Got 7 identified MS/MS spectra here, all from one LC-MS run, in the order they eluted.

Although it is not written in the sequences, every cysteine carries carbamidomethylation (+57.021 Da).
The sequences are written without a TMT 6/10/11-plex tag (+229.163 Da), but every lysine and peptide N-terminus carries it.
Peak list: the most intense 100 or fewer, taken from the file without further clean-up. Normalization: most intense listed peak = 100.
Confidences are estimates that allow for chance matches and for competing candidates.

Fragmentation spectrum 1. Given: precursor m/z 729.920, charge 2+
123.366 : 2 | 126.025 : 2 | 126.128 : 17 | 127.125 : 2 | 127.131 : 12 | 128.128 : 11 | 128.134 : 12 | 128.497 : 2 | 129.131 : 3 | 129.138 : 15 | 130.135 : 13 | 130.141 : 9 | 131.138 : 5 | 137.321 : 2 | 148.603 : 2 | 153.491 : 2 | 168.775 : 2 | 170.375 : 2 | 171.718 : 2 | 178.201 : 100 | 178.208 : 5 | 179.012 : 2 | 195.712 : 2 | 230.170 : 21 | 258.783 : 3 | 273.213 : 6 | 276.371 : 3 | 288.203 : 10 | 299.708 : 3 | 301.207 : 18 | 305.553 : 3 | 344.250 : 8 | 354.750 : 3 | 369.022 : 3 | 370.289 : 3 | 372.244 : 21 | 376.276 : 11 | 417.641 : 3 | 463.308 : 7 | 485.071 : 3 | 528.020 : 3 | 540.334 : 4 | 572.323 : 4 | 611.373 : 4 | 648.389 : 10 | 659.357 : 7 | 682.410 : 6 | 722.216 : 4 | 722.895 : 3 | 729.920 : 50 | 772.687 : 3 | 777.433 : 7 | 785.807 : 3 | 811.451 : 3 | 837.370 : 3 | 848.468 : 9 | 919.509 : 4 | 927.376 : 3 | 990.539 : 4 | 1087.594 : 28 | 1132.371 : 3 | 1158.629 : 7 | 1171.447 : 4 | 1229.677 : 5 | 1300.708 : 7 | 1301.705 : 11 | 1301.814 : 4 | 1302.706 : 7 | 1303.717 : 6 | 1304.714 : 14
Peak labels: 376.28: y1 +K, 463.31: y2 +S, 648.39: y4 +GQ, 777.43: y5 +E, 848.47: y6 +A, 919.51: y7 +A, 990.54: y8 +A, 1087.59: y9 +P, 1158.63: y10 +A, 301.21: b1 +A, 372.24: b2 +A, 540.33: b4 +PA, 611.37: b5 +A, 682.41: b6 +A, 811.45: b7 +E, 273.21: a1, 344.25: a2, 729.92: prec^2, 230.17: tag ion, 126.13: reporter ion, 127.13: reporter ion, 127.13: reporter ion, 128.13: reporter ion, 128.13: reporter ion, 129.13: reporter ion, 129.14: reporter ion, 130.14: reporter ion, 130.14: reporter ion, 131.14: reporter ion
Top hit: AAPAAAEGQSK
Assignment confidence: near certain
Protein: Cyclin-dependent kinase 10 (Cdk10, Q3UMM4)

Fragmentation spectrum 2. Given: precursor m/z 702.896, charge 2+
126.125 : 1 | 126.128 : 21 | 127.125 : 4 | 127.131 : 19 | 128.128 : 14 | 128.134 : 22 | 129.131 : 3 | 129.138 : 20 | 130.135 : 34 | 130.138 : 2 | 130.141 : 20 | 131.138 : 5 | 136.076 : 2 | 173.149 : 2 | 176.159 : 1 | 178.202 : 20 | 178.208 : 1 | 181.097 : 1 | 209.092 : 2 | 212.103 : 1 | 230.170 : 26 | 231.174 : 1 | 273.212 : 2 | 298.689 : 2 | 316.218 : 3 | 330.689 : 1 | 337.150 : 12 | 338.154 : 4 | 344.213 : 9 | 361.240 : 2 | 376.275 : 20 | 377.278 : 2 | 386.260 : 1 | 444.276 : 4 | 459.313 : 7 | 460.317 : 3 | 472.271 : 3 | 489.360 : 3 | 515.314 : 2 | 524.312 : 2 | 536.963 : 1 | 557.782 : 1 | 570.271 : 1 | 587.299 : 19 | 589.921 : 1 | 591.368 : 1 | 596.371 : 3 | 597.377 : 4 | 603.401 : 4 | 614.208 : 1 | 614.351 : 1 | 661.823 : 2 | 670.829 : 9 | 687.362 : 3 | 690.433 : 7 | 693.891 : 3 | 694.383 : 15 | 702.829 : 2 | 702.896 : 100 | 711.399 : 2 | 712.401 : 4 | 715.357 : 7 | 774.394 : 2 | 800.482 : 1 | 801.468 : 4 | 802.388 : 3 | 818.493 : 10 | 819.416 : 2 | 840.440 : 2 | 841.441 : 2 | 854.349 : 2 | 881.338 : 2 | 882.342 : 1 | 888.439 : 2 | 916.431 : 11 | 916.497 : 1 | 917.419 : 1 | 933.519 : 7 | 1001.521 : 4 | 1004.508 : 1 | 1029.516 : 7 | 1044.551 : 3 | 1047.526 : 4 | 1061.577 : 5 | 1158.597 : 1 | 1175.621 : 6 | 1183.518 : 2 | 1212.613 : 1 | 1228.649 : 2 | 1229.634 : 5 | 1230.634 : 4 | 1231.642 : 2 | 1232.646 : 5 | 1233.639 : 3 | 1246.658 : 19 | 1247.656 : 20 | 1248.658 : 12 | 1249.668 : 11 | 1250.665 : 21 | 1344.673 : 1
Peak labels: 376.28: y1 +K, 489.36: y2 +L, 603.40: y3 +N, 690.43: y4 +S, 818.49: y5 +Q, 933.52: y6 +D, 1061.58: y7 +Q, 344.21: b1 +N, 472.27: b2 +Q, 587.30: b3 +D, 715.36: b4 +Q, 802.39: b5 +S, 916.43: b6 +N, 1029.52: b7 +L, 800.48: y5-H2O, 801.47: y5-NH3, 916.50: y6-NH3, 1044.55: y7-NH3, 570.27: b3-NH3, 316.22: a1, 444.28: a2, 687.36: a4, 774.39: a5, 888.44: a6, 1001.52: a7, 693.89: prec-H2O^2, 694.38: prec-NH3^2, 702.90: prec^2, 230.17: tag ion, 126.13: reporter ion, 126.13: reporter ion, 127.13: reporter ion, 127.13: reporter ion, 128.13: reporter ion, 128.13: reporter ion, 129.13: reporter ion, 129.14: reporter ion, 130.14: reporter ion, 130.14: reporter ion, 130.14: reporter ion, 131.14: reporter ion, 231.17: tag ion isotope, 377.28: y1 isotope
Top hit: NQDQSNLK
Assignment confidence: near certain
Protein: Phosphopentomutase (Pgm2, Q7TSV4)

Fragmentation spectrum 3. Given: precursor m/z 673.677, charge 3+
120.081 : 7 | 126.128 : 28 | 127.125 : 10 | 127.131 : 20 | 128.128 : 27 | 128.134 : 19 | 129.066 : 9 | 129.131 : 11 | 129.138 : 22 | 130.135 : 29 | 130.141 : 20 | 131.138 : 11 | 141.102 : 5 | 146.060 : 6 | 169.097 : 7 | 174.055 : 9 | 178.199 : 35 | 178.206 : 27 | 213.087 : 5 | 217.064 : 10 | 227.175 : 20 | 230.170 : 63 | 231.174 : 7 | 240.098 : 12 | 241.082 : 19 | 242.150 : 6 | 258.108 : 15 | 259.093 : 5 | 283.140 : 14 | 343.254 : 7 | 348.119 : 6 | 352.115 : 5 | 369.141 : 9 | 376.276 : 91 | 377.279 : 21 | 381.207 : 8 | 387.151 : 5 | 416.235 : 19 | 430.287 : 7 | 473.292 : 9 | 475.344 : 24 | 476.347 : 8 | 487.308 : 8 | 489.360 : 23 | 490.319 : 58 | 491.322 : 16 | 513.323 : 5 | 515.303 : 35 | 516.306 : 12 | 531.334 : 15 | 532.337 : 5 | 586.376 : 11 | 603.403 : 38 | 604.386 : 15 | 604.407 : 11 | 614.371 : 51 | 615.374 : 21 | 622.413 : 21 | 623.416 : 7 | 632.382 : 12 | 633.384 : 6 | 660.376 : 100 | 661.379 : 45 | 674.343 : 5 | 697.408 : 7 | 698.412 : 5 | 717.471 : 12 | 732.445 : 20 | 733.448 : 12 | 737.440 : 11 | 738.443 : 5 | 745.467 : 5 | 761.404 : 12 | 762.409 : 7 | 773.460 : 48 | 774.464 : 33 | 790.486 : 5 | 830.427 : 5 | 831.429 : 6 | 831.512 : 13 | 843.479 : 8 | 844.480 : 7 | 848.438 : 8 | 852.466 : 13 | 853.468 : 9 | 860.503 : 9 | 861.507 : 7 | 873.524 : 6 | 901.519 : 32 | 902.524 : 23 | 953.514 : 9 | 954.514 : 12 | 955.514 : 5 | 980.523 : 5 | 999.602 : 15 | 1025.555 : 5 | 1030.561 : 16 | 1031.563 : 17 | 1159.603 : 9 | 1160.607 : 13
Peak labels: 376.28: y1 +K, 475.34: y2 +V, 622.41: y3 +F, 737.44: y4 +D, 852.47: y5 +D, 953.51: y6 +T, 416.24: b2 +AD, 515.30: b3 +V, 614.37: b4 +V, 761.40: b5 +M(+15.99), 848.44: b6 +S, 697.41: b5-CH4SO, 830.43: b6-H2O, 487.31: a3, 586.38: a4, 120.08: immonium F, 230.17: tag ion, 126.13: reporter ion, 127.13: reporter ion, 127.13: reporter ion, 128.13: reporter ion, 128.13: reporter ion, 129.13: reporter ion, 129.14: reporter ion, 130.14: reporter ion, 130.14: reporter ion, 131.14: reporter ion, 231.17: tag ion isotope, 377.28: y1 isotope, 476.35: y2 isotope, 516.31: b3 isotope, 615.37: b4 isotope, 623.42: y3 isotope, 698.41: b5-CH4SO isotope, 738.44: y4 isotope, 762.41: b5 isotope, 853.47: y5 isotope
Top hit: ADVVM(+15.99)SM(+15.99)ATDDFVK
Assignment confidence: near certain
Protein: Hydroxysteroid dehydrogenase-like protein 2 (Hsdl2, Q2TPA8)
Apparently also in the isolation window: LSTELQEEQELNK/3 at m/z 673.70, with 430.29: b2, 490.32: y2, 531.33: b3, 603.40: y3, 660.38: b4, 732.45: y4, 773.46: b5, 860.50: y5, 901.52: b6, 1030.56: b7, 1159.60: b8

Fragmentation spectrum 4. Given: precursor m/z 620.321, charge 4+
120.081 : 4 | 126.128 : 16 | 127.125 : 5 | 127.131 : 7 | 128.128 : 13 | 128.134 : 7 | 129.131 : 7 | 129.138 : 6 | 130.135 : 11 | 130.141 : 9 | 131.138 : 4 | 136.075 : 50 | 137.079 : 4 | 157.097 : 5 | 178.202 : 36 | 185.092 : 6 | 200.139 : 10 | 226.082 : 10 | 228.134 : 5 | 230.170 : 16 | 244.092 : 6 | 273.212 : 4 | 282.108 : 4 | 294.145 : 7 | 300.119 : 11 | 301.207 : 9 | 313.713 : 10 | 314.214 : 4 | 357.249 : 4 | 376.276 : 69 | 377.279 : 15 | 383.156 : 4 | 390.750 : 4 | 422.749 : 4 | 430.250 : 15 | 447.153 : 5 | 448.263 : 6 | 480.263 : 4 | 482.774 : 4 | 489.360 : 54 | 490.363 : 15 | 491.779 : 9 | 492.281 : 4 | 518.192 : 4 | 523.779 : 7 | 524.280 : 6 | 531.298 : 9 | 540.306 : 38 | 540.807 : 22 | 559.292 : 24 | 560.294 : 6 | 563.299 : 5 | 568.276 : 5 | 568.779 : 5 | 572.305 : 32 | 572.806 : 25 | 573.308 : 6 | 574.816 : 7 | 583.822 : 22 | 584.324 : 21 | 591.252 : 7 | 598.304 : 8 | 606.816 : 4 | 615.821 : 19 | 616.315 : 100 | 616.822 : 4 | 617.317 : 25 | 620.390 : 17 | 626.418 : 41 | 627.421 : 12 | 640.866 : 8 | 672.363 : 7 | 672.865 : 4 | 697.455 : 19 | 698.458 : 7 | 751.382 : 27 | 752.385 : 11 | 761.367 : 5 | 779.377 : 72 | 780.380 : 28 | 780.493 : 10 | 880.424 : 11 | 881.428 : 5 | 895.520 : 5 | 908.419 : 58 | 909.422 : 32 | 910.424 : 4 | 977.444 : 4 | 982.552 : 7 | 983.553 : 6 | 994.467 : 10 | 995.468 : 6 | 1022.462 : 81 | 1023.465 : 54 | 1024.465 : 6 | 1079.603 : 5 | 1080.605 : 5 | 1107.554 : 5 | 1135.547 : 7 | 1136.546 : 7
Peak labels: 376.28: y1 +K, 489.36: y2 +I, 626.42: y3 +H, 313.71: y3^2, 697.46: y4 +A, 422.75: y5^2 +M(+15.99), 480.26: y6^2 +D, 523.78: y7^2 +S, 572.31: y8^2 +P, 615.82: y9^2 +S, 672.36: y10^2 +L, 301.21: b1 +A, 430.25: b2 +E, 559.29: b3 +E, 616.32: b4 +G, 779.38: b5 +Y, 908.42: b6 +E, 1022.46: b7 +N, 1135.55: b8 +L, 780.49: y5-CH4SO, 390.75: y5-CH4SO^2, 895.52: y6-CH4SO, 448.26: y6-CH4SO^2, 982.55: y7-CH4SO, 491.78: y7-CH4SO^2, 1079.60: y8-CH4SO, 540.31: y8-CH4SO^2, 563.30: y8-H2O^2, 583.82: y9-CH4SO^2, 606.82: y9-H2O^2, 598.30: b4-H2O, 761.37: b5-H2O, 273.21: a1, 531.30: a3, 751.38: a5, 880.42: a6, 994.47: a7, 1107.55: a8, 157.10: SP-CO internal, 185.09: SP internal, 200.14: NL-CO internal, 226.08: EN-H2O internal, 228.13: NL internal, 244.09: EN internal, 282.11: PSD-H2O internal, 300.12: PSD internal, 447.15: PSDM(+15.99) internal, 518.19: PSDM(+15.99)A internal, 136.08: immonium Y, 230.17: tag ion, 126.13: reporter ion, 127.13: reporter ion, 127.13: reporter ion, 128.13: reporter ion, 128.13: reporter ion, 129.13: reporter ion, 129.14: reporter ion, 130.14: reporter ion, 130.14: reporter ion, 131.14: reporter ion, 137.08: immonium Y isotope, 314.21: y3^2 isotope, 377.28: y1 isotope, 490.36: y2 isotope, 492.28: y7-CH4SO^2 isotope, 524.28: y7^2 isotope, 540.81: y8-CH4SO^2 isotope, 560.29: b3 isotope, 572.81: y8^2 isotope, 573.31: y8^2 2nd isotope, 584.32: y9-CH4SO^2 isotope, 617.32: b4 isotope, 627.42: y3 isotope, 672.87: y10^2 isotope, 698.46: y4 isotope, 752.39: a5 isotope, 780.38: b5 isotope, 881.43: a6 isotope, 909.42: b6 isotope, 910.42: b6 2nd isotope, 983.55: y7-CH4SO isotope, 995.47: a7 isotope, 1023.47: b7 isotope, 1024.47: b7 2nd isotope, 1080.61: y8-CH4SO isotope, 1136.55: b8 isotope
Top hit: AEEGYENLLSPSDM(+15.99)AHIK
Assignment confidence: near certain
Protein: Alpha-2-macroglobulin receptor-associated protein (Lrpap1, P55302)

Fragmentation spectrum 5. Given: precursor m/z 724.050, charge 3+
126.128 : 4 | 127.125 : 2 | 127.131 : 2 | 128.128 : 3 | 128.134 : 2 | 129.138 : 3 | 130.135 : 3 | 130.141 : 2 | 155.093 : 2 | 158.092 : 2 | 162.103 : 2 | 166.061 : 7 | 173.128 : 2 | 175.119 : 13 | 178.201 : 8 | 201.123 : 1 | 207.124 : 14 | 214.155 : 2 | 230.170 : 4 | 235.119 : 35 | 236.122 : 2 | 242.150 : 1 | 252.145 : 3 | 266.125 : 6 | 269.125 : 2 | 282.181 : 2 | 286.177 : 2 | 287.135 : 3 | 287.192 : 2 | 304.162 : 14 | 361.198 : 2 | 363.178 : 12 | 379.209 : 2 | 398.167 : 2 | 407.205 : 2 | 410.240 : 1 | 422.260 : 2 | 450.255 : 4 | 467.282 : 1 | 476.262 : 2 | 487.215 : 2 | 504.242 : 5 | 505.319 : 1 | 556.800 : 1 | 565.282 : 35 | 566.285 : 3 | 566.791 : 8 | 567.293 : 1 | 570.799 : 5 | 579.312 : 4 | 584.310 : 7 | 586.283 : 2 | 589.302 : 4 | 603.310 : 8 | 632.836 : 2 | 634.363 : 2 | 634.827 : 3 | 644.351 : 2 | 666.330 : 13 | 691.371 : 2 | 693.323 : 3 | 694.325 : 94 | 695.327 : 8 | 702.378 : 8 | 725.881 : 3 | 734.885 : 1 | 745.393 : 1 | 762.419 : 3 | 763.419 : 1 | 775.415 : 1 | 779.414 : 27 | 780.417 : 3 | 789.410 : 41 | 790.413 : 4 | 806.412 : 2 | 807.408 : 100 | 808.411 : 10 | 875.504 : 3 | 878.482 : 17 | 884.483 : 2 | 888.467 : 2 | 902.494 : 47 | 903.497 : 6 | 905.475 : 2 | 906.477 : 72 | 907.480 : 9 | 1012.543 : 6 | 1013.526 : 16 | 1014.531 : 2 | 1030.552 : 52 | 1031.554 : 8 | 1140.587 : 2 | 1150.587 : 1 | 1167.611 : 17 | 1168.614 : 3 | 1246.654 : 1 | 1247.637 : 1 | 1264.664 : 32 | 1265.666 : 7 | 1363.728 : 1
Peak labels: 175.12: y1 +R, 304.16: y2 +E, 504.24: y4 +AE, 603.31: y5 +V, 702.38: y6 +V, 789.41: y7 +S, 902.49: y8 +I, 1030.55: y9 +Q, 1167.61: y10 +H, 584.31: y10^2, 1264.66: y11 +P, 632.84: y11^2, 1363.73: y12 +V, 287.19: b1 +G, 450.26: b2 +Y, 565.28: b3 +D, 694.33: b4 +E, 807.41: b5 +L, 906.48: b6 +V, 1140.59: b8 +PH, 570.80: b8^2, 634.83: b9^2 +Q, 691.37: b10^2 +I, 734.89: b11^2 +S, 158.09: y1-NH3, 287.14: y2-NH3, 487.22: y4-NH3, 586.28: y5-NH3, 884.48: y8-H2O, 1012.54: y9-H2O, 1013.53: y9-NH3, 1150.59: y10-NH3, 1246.65: y11-H2O, 1247.64: y11-NH3, 888.47: b6-H2O, 725.88: b11-H2O^2, 775.42: b12-H2O^2, 422.26: a2, 666.33: a4, 779.41: a5, 878.48: a6, 173.13: IS-CO internal, 201.12: IS internal, 207.12: PH-CO internal, 214.16: QI-CO internal, 235.12: PH internal, 242.15: QI internal, 266.13: HQ internal, 286.18: SVV internal, 363.18: PHQ internal, 379.21: HQI internal, 476.26: PHQI internal, 230.17: tag ion, 126.13: reporter ion, 127.13: reporter ion, 127.13: reporter ion, 128.13: reporter ion, 128.13: reporter ion, 129.14: reporter ion, 130.14: reporter ion, 130.14: reporter ion, 236.12: PH internal isotope, 566.29: b3 isotope, 567.29: b3 2nd isotope, 695.33: b4 isotope, 780.42: a5 isotope, 790.41: y7 isotope, 808.41: b5 isotope, 903.50: y8 isotope, 907.48: b6 isotope, 1014.53: y9-NH3 isotope, 1031.55: y9 isotope, 1168.61: y10 isotope, 1265.67: y11 isotope
Top hit: GYDELVPHQISVVAEER
Assignment confidence: near certain
Protein: Glycogen debranching enzyme (Agl, F8VPN4)

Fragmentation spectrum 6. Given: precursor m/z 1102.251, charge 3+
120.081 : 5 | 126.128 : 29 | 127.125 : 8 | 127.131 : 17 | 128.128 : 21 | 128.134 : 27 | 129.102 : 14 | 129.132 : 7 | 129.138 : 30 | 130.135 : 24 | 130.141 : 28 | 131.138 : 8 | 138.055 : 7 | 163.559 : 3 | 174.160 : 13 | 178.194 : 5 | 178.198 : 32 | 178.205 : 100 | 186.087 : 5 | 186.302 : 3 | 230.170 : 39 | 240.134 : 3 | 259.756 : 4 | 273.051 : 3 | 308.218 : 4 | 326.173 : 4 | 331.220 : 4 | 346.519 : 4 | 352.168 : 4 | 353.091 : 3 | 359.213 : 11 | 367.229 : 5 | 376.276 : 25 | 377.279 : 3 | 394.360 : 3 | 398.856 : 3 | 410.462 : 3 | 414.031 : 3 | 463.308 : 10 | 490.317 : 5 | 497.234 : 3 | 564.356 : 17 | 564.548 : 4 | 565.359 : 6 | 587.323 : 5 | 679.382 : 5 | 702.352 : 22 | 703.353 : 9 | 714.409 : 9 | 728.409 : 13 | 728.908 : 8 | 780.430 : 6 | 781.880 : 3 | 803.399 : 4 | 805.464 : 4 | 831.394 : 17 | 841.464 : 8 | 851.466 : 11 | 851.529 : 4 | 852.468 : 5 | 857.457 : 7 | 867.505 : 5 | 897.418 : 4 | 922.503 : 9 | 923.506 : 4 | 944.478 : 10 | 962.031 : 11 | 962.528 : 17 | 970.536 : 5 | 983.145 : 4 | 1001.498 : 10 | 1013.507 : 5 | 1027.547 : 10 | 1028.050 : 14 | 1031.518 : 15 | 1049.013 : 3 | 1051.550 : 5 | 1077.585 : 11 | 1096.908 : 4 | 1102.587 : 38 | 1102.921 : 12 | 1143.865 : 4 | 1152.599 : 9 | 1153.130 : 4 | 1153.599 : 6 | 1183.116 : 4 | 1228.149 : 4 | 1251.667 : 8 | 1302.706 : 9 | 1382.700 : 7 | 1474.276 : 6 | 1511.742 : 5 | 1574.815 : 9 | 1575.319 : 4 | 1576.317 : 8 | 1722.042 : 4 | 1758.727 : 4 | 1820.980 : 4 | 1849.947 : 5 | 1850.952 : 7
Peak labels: 376.28: y1 +K, 463.31: y2 +S, 564.36: y3 +T, 679.38: y4 +D, 780.43: y5 +T, 851.47: y6 +A, 922.50: y7 +A, 1051.55: y8 +E, 1152.60: y9 +T, 1251.67: y10 +V, 1382.70: y11 +M, 1511.74: y12 +E, 1849.95: y15 +PQL, 359.21: b1 +E, 587.32: b3 +VE, 702.35: b4 +D, 831.39: b5 +E, 944.48: b6 +L, 1001.50: b7 +G, 728.41: b9^2 +PK, 962.03: b13^2, 1027.55: b14^2 +M, 1183.12: b17-H2O^2, 331.22: a1, 803.40: a5, 230.17: tag ion, 126.13: reporter ion, 127.13: reporter ion, 127.13: reporter ion, 128.13: reporter ion, 128.13: reporter ion, 129.13: reporter ion, 129.14: reporter ion, 130.14: reporter ion, 130.14: reporter ion, 131.14: reporter ion, 377.28: y1 isotope, 565.36: y3 isotope, 703.35: b4 isotope, 728.91: b9^2 isotope, 852.47: y6 isotope, 923.51: y7 isotope, 962.53: b13^2 isotope, 1028.05: b14^2 isotope, 1153.60: y9 isotope, 1850.95: y15 isotope
Top hit: EVEDELGPKPQLEMVTEAATDTSK
Assignment confidence: near certain
Protein: Lon protease homolog, mitochondrial (Lonp1, Q8CGK3)

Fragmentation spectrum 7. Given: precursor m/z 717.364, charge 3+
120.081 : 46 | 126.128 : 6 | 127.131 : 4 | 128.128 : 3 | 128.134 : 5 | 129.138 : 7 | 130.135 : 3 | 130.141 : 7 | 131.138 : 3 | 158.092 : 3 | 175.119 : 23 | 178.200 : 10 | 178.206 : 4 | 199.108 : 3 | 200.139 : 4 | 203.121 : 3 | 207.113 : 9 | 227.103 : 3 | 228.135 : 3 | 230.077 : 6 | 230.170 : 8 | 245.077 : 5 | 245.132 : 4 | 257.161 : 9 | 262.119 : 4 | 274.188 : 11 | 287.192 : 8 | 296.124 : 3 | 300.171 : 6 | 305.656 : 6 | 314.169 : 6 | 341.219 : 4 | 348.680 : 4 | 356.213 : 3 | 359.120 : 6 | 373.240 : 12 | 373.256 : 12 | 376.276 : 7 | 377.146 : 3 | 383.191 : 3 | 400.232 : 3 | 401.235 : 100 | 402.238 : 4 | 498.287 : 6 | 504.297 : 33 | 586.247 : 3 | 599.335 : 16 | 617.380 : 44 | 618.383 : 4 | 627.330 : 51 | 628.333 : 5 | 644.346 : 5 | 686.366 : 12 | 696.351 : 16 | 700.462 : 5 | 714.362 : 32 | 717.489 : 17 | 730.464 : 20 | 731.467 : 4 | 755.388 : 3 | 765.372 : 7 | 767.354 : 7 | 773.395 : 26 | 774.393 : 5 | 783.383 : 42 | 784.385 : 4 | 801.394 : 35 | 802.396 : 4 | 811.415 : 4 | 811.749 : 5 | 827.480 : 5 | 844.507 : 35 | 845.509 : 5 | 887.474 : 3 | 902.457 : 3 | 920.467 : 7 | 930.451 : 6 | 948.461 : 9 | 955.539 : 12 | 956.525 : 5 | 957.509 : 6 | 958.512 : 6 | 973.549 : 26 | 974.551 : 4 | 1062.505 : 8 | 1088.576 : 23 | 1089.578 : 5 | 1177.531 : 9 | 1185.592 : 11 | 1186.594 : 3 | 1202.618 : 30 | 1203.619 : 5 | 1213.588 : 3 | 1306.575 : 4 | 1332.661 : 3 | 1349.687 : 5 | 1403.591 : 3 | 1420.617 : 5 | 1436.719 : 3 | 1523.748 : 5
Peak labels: 175.12: y1 +R, 274.19: y2 +V, 373.26: y3 +V, 504.30: y4 +M, 617.38: y5 +L, 730.46: y6 +L, 844.51: y7 +N, 973.55: y8 +E, 1088.58: y9 +D, 1202.62: y10 +N, 1349.69: y11 +F, 1436.72: y12 +S, 1523.75: y13 +S, 287.19: b1 +G, 401.24: b2 +N, 498.29: b3 +P, 627.33: b4 +E, 714.36: b5 +S, 801.39: b6 +S, 948.46: b7 +F, 1062.51: b8 +N, 1177.53: b9 +D, 1306.58: b10 +E, 1420.62: b11 +N, 158.09: y1-NH3, 257.16: y2-NH3, 827.48: y7-NH3, 955.54: y8-H2O, 956.53: y8-NH3, 1185.59: y10-NH3, 1332.66: y11-NH3, 696.35: b5-H2O, 783.38: b6-H2O, 930.45: b7-H2O, 1403.59: b11-NH3, 373.24: a2, 599.34: a4, 686.37: a5, 773.40: a6, 920.47: a7, 199.11: PE-CO internal, 200.14: NL-CO internal, 227.10: PE internal, 228.14: NL internal, 230.08: ND internal, 245.08: DE internal, 245.13: LM internal, 262.12: FN internal, 341.22: NLL internal, 359.12: NDE internal, 377.15: FND internal, 120.08: immonium F, 230.17: tag ion, 126.13: reporter ion, 127.13: reporter ion, 128.13: reporter ion, 128.13: reporter ion, 129.14: reporter ion, 130.14: reporter ion, 130.14: reporter ion, 131.14: reporter ion, 402.24: b2 isotope, 618.38: y5 isotope, 628.33: b4 isotope, 731.47: y6 isotope, 774.39: a6 isotope, 784.39: b6-H2O isotope, 802.40: b6 isotope, 845.51: y7 isotope, 974.55: y8 isotope, 1089.58: y9 isotope, 1186.59: y10-NH3 isotope, 1203.62: y10 isotope
Top hit: GNPESSFNDENLLMVVR
Assignment confidence: near certain
Protein: Cytochrome P450 2D9 (Cyp2d9, P11714)

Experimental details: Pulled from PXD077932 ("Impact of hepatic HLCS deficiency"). The specimen is from Mus musculus. The sample: run type: fraction series; material: liver; genotype: Hlcs floxed; time: 24 h fasted; tmt mix: eGFP-injected control and iCre-injected Hlcs liver knockout; fraction: 16. Proteins were proteolysed with trypsin. Measured on Orbitrap Fusion Lumos (HCD).